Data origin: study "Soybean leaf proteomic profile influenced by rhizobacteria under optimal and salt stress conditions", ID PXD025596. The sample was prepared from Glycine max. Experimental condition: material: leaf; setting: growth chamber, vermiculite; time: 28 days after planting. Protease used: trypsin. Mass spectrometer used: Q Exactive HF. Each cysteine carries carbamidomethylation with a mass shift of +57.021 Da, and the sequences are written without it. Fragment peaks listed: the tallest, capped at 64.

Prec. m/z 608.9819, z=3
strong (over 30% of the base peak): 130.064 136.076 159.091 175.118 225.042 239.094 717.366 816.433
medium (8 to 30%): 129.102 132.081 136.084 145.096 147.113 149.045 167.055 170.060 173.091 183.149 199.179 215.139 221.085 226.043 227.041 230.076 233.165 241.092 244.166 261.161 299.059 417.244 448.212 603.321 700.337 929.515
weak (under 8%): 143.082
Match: TAADNYLFLVNWLER
Probability: 0.99
Could also be: none found
PTMs: none
Chemical formula: C85H125N21O24
Mass error: +1.8 ppm
Share of listed intensity explained: 57%
Backbone bonds with an ion: 7 of 14
Neutral mass: 1823.924 Da
Order not fixed by the main ion series: T1-A2, A3-F8, L13-E14
Fragment matches: y1 (175.118) | y3 (417.244) | y4 (603.321) | y5 (717.366) | y6 (816.433) | y7 (929.515) | b2 (173.091) | y5-NH3 (700.337) | a2 (145.096) | AA internal (143.082) | DN internal (230.076) | LF-CO internal (233.165) | LF internal (261.161) | imm. Y (136.076) | imm. W (159.091)